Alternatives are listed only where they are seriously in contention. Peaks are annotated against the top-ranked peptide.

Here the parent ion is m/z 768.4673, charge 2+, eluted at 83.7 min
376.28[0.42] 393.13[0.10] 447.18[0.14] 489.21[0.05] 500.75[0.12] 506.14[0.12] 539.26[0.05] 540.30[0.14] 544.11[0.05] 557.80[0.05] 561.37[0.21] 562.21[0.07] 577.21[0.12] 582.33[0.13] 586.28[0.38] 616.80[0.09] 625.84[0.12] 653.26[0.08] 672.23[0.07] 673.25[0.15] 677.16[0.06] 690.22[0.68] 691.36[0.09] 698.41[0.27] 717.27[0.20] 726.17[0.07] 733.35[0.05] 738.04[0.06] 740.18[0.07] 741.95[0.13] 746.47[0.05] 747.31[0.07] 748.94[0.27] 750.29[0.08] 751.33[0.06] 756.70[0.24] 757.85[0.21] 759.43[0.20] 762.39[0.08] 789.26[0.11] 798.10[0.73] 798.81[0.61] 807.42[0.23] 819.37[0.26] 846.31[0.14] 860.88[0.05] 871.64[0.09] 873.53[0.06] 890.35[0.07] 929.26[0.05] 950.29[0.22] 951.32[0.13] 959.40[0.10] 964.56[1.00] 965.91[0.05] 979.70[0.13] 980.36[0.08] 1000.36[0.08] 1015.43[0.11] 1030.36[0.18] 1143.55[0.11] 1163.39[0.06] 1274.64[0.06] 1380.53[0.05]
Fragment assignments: 376.28 is y1; 489.21 is y2; 586.28 is y3; 717.27 is y4; 846.31 is y5; 959.40 is y6; 1030.36 is y7; 1143.55 is y8; 393.13 is b1; 506.14 is b2; 577.21 is b3; 690.22 is b4; 819.37 is b5; 950.29 is b6; 672.23 is b4-18; 759.43 is precursor-18^2+; 691.36 is b4 iso1; 951.32 is b6 iso1
Rank 1: [+229.1629]-YIALEMPLK[+229.1629]
Est. probability: 99%
Lower-ranked matches: none close
Monoisotopic mass: 1534.9199 Da | Precursor error: +0.1 ppm | Bonds covered: 8 of 8 | From protein: Reelin (Reln, Q60841) | Protein's organism: Mus musculus | Neutral mass: 1534.920 Da

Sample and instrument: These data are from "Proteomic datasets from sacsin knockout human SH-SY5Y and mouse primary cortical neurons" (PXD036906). Origin (species): Mus musculus. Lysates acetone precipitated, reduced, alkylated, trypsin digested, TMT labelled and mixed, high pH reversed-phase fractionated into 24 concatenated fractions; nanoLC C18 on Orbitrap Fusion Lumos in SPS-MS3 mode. Digestion enzyme: trypsin. Fragmentation = CID. Fragments were measured at unit resolution, so match them within 0.5 m/z.